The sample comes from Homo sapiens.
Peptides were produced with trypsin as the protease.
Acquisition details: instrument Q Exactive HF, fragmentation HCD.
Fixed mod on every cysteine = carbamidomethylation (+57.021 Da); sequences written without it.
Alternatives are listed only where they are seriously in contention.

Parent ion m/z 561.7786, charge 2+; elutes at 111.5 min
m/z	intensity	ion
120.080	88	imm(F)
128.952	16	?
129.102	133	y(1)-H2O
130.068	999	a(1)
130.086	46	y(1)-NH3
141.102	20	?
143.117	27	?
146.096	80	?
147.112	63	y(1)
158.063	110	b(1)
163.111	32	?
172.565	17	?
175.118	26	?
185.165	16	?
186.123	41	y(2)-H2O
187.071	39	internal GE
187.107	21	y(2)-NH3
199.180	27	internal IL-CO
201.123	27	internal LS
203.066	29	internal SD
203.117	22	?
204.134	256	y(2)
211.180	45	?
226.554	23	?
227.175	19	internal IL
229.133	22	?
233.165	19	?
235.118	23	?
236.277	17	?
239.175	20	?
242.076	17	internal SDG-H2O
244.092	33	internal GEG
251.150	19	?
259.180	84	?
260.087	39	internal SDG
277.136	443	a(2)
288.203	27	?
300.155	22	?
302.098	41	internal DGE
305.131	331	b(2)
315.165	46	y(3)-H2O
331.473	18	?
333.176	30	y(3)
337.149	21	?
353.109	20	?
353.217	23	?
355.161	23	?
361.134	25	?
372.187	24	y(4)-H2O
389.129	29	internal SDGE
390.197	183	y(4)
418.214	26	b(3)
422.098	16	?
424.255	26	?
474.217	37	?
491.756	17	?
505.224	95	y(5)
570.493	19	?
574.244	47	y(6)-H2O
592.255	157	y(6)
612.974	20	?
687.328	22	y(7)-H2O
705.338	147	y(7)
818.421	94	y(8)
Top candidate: [+26.0157]-MFILSDGEGK, probability 0.90
Error: -0.0 ppm | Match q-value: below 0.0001 | Measured neutral mass: 1121.543 Da